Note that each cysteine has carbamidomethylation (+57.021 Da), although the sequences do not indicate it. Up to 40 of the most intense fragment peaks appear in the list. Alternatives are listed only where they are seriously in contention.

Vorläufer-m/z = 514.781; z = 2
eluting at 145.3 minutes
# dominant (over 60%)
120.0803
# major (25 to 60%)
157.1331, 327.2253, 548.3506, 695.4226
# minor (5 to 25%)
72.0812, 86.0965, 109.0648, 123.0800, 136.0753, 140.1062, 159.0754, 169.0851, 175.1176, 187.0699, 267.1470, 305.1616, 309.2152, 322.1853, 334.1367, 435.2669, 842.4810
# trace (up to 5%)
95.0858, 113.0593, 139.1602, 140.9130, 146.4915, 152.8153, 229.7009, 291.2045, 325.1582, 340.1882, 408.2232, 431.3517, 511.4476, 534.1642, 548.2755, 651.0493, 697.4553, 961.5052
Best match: DAFFLIFR (prob. 99%)
Monoisotopic mass: 1027.5491 Da | Share of listed intensity explained: 55% | Cleavages seen: 6 of 7 | Protein match: Choline transporter-like protein (MEDL_68631, A0A8S3VKY0) | Species: Mytilus edulis | Measured neutral mass: 1027.547 Da
Matched peaks: Imm-L/I at 86.0965, Imm-F at 120.0803, a_2 at 159.0754, y_1 at 175.1176, b_2 at 187.0699, y_2-NH3 at 305.1616, y_2 at 322.1853, b_3 at 334.1367, internal-FFL at 408.2232, y_3 at 435.2669, y_4 at 548.3506, y_5 at 695.4226, y_6 at 842.4810

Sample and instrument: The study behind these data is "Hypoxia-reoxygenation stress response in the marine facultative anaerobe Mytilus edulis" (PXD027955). Organism: Mytilus edulis. The sample: material: digestive gland mitochondria; extract: phosphoprotein enrichment; treatment: normoxic control. enzyme=trypsin. Analysis was carried out on Q Exactive.